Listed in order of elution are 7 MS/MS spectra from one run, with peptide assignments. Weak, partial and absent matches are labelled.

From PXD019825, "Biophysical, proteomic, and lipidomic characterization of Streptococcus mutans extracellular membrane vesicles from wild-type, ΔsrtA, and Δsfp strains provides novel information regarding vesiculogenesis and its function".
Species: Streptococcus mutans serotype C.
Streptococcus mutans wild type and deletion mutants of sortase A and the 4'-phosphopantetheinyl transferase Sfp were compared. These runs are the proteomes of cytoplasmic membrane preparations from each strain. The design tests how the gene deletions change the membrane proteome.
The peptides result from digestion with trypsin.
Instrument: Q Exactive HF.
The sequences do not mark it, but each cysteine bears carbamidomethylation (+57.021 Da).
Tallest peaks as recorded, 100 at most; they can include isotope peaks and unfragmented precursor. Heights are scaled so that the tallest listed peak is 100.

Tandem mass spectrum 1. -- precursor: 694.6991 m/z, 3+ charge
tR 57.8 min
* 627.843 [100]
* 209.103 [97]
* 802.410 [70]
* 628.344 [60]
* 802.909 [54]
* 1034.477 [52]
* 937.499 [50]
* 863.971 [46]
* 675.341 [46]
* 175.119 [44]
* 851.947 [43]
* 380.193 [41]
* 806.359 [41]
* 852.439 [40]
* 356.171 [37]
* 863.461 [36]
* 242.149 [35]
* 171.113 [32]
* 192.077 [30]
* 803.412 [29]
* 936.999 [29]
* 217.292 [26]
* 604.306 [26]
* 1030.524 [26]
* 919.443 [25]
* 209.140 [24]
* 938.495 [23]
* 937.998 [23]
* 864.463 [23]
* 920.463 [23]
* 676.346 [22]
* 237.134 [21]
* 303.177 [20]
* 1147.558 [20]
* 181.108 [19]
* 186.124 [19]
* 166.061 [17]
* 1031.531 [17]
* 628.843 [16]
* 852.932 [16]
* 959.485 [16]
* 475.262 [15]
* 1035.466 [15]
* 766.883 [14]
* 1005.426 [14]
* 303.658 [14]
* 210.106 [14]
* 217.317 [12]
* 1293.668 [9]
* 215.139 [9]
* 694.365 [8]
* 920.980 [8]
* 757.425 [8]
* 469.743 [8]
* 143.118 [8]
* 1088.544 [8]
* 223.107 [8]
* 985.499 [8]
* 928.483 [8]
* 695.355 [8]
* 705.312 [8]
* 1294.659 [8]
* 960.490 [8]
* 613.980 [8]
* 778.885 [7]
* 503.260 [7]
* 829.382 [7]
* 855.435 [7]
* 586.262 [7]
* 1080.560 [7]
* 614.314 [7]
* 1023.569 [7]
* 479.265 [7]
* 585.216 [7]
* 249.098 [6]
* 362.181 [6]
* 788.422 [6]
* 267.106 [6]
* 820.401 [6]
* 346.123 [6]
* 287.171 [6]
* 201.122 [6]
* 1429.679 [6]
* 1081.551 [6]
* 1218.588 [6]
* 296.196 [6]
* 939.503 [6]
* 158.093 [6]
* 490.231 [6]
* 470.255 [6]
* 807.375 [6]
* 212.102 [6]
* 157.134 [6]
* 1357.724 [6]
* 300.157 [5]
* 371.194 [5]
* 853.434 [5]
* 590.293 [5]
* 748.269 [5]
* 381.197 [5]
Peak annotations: y1+ +R 175.119; y3+ +GA 303.177; y5+ +AE 503.260; y6+ +T 604.306; y7+ +A 675.341; y8+ +I 788.422; y10+ +GN 959.485; y11+ +A 1030.524; y14+ +TLI 1357.724; y15++ +R 757.425; y17++ +PD 863.461; y18++ +F 936.999; b2+ +AH 209.103; b3+ +F 356.171; b8++ 469.743; b12+ 1293.668; y1-NH3+ 158.093; y18-NH3++ 928.483; b8-H2O+ 920.463; a2+ 181.108; prec+++ 694.365; internal IAG 242.149; b2+ 13C 210.106; y7+ 13C 676.346; y18++ 13C 937.499; y18++ 13C2 937.998; y18++ 13C3 938.495; y10+ 13C 960.490; y11+ 13C 1031.531
Ranked matches:
- AHFPDRTLIAGNIATAEGAR as its M+1 isotope (prob. 99%)
Backbone bonds with an ion: 13 of 19

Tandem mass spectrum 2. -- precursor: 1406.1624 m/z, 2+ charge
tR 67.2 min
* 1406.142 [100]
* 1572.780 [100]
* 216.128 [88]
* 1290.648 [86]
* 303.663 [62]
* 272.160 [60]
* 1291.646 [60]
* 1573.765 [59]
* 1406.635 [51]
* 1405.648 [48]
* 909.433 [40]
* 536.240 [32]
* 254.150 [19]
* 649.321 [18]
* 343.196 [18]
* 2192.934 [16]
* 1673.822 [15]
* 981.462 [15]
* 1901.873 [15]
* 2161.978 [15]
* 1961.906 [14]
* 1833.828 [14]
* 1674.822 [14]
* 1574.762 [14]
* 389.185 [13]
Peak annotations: y4+ 536.240; y5+ +I 649.321; y7+ +PY 909.433; y10+ +PRQ 1290.648; y13+ +PAN 1572.780; y14+ +T 1673.822; y16+ +QC 1961.906; y16++ 981.462; b3+ +LAS 272.160; b17+ 1901.873; b19+ +PY 2161.978; y3-H2O+ 389.185; b3-H2O+ 254.150; prec++ 1405.648; internal ASLA 343.196; y10+ 13C 1291.646; prec++ 13C 1406.142; prec++ 13C2 1406.635; y14+ 13C 1674.822
Ranked matches:
- LASLAYDDQCTPANPRQPYIEEMK as its M+1 isotope (prob. 90%)
Backbone bonds with an ion: 8 of 23

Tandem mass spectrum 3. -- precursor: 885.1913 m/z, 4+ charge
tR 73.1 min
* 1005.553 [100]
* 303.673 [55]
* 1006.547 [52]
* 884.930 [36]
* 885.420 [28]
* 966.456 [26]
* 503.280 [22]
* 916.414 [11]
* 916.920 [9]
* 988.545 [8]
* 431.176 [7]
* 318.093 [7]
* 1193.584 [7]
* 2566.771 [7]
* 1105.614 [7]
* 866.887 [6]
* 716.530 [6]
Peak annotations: y8+ 1005.553; y8++ 503.280; b3+ +DSD 318.093; b4+ +I 431.176; b16++ 866.887; b17++ +V 916.414; b17++ 13C 916.920
Ranked matches:
- DSDIKSYNDIAGHSTQVVQGNTTVPMLQKFNK as its M+2 isotope (prob. 30%)
- DSDIKSYNDIAGHSTQVVQGN[Deamidated]TTVPMLQKFNK as its M+1 isotope (prob. 10%)
- DSDIKSYN[Deamidated]DIAGHSTQVVQGNTTVPMLQKFNK as its M+1 isotope (prob. 10%)
- something unlisted (prob. 50%)
The extra dalton could be deamidation or an isotope peak.

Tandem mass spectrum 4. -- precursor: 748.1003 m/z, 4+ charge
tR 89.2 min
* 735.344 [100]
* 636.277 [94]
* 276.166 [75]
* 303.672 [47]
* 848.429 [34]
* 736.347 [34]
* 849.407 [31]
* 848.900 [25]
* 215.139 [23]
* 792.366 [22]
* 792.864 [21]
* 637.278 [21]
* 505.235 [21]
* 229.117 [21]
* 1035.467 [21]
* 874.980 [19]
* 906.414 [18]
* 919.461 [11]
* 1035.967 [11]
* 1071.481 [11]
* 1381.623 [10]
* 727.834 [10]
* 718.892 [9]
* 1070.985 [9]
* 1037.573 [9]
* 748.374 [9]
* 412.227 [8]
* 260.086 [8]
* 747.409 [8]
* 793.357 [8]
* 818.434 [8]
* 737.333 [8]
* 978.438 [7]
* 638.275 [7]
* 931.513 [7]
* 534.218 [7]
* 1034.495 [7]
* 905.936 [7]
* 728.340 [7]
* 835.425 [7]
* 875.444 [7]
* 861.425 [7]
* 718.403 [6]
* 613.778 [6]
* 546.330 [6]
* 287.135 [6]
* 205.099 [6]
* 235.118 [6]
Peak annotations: y2+ +TR 276.166; y4+ +ND 505.235; y5+ +M 636.277; y6+ +V 735.344; y7+ +L 848.429; y8+ +A 919.461; y9+ +D 1034.495; b10++ 613.778; b12++ +ID 727.834; b13++ +E 792.366; b14++ +L 848.900; b15++ +N 905.936; b18++ +SGD 1035.467; b19++ +A 1070.985; a2+ 205.099; internal ID 229.117; internal SGD 260.086; y5+ 13C 637.278; b12++ 13C 728.340; y6+ 13C 736.347; b13++ 13C 792.864; b14++ 13C 849.407; b18++ 13C 1035.967; b19++ 13C 1071.481
Ranked matches:
- TMKDTHFDHIIDELNSGDALVMNDTR as its M+1 isotope (prob. 85%)
- something unlisted (prob. 15%)
Backbone bonds with an ion: 12 of 25

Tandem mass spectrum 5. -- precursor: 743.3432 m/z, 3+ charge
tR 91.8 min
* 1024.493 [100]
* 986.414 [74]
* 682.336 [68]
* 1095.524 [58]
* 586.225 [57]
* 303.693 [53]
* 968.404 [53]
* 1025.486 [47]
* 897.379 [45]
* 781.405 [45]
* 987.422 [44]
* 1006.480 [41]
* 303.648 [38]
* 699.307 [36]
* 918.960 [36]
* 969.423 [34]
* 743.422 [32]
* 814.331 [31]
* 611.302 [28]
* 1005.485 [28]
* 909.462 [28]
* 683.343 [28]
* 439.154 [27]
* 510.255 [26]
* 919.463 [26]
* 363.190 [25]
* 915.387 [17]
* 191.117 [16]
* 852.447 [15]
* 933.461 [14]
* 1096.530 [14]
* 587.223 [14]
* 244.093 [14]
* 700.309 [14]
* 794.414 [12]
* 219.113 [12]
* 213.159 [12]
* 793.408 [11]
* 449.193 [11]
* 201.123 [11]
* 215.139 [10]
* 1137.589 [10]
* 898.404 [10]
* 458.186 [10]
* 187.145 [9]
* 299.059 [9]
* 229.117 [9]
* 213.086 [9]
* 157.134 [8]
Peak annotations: y3+ +SEK 363.190; y4+ +F 510.255; y5+ +T 611.302; y6+ +A 682.336; y7+ +V 781.405; y8+ +A 852.447; y9+ +G 909.462; y10+ +N[Deamidated] 1024.493; y11+ +A 1095.524; b4+ 439.154; b5+ +F 586.225; b6+ +I 699.307; b7+ +D 814.331; b8+ +T 915.387; b8++ 458.186; b9+ +A 986.414; y10-H2O+ 1006.480; b8-H2O+ 897.379; b8-H2O++ 449.193; b9-H2O+ 968.404; internal AF-CO 191.117; internal ID-CO 201.123; internal AF 219.113; internal ID 229.117; internal AN[Deamidated]G 244.093; y6+ 13C 683.343; b6+ 13C 700.309; b9+ 13C 987.422; y11+ 13C 1096.530
Ranked matches:
- DGHEFIDTAFAN[Deamidated]GAVATFSEK (prob. 90%)
Precursor mass error: +0.4 ppm
Backbone bonds with an ion: 15 of 20

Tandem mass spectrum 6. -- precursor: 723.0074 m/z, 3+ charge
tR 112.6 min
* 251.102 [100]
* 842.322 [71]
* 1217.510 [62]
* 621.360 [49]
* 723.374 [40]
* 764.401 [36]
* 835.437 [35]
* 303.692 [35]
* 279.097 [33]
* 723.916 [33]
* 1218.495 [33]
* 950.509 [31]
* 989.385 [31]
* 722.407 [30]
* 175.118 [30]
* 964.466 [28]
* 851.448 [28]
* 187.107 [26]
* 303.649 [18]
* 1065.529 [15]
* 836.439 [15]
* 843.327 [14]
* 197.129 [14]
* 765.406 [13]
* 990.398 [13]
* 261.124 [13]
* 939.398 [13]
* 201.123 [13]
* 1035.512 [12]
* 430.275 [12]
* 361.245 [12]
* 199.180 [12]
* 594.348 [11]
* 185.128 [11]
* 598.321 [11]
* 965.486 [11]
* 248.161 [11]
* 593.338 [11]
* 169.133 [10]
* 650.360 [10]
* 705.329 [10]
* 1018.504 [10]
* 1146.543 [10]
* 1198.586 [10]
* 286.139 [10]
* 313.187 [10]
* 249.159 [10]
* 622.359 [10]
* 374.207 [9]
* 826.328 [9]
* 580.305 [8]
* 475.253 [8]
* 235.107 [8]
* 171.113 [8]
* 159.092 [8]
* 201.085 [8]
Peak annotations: y2+ +TK 248.161; y3+ +L 361.245; y5+ +PY 621.360; y7+ +ET 851.448; y8+ +V 950.509; y9+ +D 1065.529; b2+ +DY 279.097; b6+ 705.329; b7+ +D[Cation:Na] 842.322; b8+ +F 989.385; b10+ +ID 1217.510; a2+ 251.102; internal PY 261.124; internal PYL 374.207; internal FIDV 475.253; y5+ 13C 622.359; b7+ 13C 843.327
Ranked matches:
- DYLNQADFIDVETPYLTK, carrying a sodium ion in place of a proton (+21.982 Da) at an undetermined site (prob. 90%)

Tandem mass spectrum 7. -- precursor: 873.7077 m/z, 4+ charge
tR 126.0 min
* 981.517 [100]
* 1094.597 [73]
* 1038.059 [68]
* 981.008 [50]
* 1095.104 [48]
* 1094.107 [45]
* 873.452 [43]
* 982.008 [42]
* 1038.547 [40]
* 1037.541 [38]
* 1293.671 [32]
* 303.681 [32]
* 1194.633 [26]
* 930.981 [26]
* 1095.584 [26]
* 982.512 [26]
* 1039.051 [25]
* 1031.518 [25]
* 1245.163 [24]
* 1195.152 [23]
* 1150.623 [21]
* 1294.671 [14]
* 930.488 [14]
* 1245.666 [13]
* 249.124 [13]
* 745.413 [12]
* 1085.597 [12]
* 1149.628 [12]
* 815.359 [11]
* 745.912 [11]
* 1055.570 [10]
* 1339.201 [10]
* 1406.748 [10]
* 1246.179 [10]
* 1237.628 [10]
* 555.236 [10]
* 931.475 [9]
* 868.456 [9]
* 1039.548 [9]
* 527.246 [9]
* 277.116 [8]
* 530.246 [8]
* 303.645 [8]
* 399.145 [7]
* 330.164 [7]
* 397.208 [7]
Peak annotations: y15++ 930.488; y16++ +T 981.008; y17++ +L 1037.541; y18++ +L 1094.107; y19++ +I 1150.623; b5+ 530.246; b8+ +PGM 815.359; y18-NH3++ 1085.597; prec-H2O++++ 868.456; y16++ 13C 981.517
Ranked matches:
- IAESEPGMWTSILLTNQEAVLDRIENFKQR as its M+3 isotope (prob. 25%)
- IAESEPGMWTSILLTNQEAVLDRIEN[Deamidated]FKQR as its M+2 isotope (prob. 20%)
- IAESEPGMWTSILLTNQEAVLDRIENFKQ[Deamidated]R as its M+2 isotope (prob. 5%)
- IAESEPGMWTSILLTN[Deamidated]QEAVLDRIENFKQR as its M+2 isotope (prob. 5%)
- something unlisted (prob. 45%)
The extra dalton could be deamidation or an isotope peak.